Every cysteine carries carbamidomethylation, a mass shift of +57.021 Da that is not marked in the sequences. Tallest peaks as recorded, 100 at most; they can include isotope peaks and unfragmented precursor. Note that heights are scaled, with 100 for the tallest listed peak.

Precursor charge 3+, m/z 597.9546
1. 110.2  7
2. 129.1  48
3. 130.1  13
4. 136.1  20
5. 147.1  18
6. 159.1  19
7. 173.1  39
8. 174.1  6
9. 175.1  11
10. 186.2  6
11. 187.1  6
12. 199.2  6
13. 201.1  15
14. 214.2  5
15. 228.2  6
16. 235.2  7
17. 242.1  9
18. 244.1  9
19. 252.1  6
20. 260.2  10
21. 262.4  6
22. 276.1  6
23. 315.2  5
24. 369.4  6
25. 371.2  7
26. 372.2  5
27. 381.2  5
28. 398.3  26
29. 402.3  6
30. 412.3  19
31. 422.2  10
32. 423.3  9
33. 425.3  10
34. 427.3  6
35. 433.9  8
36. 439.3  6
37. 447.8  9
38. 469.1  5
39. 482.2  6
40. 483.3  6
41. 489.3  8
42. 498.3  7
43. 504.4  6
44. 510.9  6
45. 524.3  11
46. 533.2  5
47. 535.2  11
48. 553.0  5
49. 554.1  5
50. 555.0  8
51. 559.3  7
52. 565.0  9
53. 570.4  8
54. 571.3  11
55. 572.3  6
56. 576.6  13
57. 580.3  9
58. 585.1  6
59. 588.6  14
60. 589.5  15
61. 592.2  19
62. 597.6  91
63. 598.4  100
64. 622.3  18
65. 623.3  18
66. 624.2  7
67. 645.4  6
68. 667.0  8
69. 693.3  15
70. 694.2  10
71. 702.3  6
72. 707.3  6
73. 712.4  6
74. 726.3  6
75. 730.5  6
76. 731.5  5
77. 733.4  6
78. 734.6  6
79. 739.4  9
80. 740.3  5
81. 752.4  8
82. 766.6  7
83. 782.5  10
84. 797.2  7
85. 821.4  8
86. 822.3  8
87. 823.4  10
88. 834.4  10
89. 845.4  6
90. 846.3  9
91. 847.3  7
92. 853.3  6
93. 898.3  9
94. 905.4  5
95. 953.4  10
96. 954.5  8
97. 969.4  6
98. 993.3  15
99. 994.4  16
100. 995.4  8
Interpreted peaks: y1 at 147.1, y2 at 260.2, y6 at 797.2, y7 at 898.3, y8 at 969.4, y12^2 at 739.4, b3 at 315.2, b7^2 at 412.3, b8^2 at 447.8, b9^2 at 498.3, b11^2 at 645.4, b12^2 at 702.3, b12-18^2 at 693.3, b2 or y1-18 at 129.1, b7 or b14^2 at 823.4, precursor-18^3 at 592.2, imm. H at 110.2, imm. W at 159.1
Rank 1: AGWKENHATFM(ox)NELK (99%)
Modified residues: oxidation on M11 | Precursor mass error: +0.5 ppm | Intensity explained: 21% | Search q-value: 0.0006 | Neutral mass: 1790.842 Da | Order not shown by the fragments: A1-W3, K4-H7, F10-M11

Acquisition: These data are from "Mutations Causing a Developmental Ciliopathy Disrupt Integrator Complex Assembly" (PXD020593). Species in the dataset: Drosophila melanogaster and Homo sapiens. Digestion of the proteins employed trypsin. For these measurements the instrument was Orbitrap Fusion. Fragment masses are of low resolution, good to about 0.5 m/z.